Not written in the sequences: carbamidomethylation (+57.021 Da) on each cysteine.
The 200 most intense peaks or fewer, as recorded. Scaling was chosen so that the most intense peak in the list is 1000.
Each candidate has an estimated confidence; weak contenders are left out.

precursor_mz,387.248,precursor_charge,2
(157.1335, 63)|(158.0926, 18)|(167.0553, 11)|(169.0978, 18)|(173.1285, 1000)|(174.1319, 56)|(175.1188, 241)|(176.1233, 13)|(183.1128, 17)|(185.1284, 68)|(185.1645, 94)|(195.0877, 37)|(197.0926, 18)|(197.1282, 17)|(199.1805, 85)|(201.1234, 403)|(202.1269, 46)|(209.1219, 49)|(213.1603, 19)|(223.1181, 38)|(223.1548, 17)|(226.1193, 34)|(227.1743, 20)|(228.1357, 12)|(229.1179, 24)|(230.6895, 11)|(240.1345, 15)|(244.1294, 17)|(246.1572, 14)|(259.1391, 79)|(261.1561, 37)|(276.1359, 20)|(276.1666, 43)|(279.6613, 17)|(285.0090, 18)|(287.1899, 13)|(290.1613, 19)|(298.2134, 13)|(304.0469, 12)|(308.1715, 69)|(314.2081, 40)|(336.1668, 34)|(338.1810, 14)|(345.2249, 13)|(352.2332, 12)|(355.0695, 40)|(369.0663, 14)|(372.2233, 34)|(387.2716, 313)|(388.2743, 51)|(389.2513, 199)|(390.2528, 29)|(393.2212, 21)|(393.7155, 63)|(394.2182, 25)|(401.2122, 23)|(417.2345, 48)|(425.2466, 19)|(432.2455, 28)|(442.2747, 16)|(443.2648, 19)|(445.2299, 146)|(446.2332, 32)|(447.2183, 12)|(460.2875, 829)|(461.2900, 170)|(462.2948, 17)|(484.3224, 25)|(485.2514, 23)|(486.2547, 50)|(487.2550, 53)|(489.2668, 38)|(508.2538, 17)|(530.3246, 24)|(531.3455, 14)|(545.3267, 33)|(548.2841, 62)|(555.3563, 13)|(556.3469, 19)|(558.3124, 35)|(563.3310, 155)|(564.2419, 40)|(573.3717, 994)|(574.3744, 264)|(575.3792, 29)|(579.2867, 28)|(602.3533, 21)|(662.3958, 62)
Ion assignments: 157.1335 internal IA-CO, 158.0926 y(1)-NH3, 173.1285 a(2), 174.1319 a(2) iso1, 175.1188 y(1), 176.1233 y(1) iso1, 183.1128 b(2)-H2O, 185.1284 internal IA, 199.1805 internal LI-CO, 201.1234 b(2), 202.1269 b(2) iso1, 227.1743 internal LI, 259.1391 y(2)-NH3, 276.1666 y(2), 287.1899 y(5) 2+, 298.2134 internal LIA, 314.2081 b(3), 372.2233 y(3)-NH3, 389.2513 y(3), 390.2528 y(3) iso1, 442.2747 y(4)-H2O, 443.2648 y(4)-NH3, 460.2875 y(4), 461.2900 y(4) iso1, 462.2948 y(4) iso2, 555.3563 y(5)-H2O, 556.3469 y(5)-NH3, 573.3717 y(5), 574.3744 y(5) iso1, 575.3792 y(5) iso2
Best hit: SLIALTR
Confidence: secure, 98%
Theoretical neutral mass: 772.4807 Da
Explained intensity: 69%
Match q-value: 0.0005
Source protein: Enoyl-[acyl-carrier-protein] reductase [NADH] FabI (fabI, O67505)
Protein positions: 122-128
Organism: Aquifex aeolicus
Observed mass: 772.481 Da
Order not shown by the fragments: S1-L2

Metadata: Species sampled: Aquifex aeolicus. Enzymatic digestion was performed using trypsin. Acquisition: HCD on Q Exactive.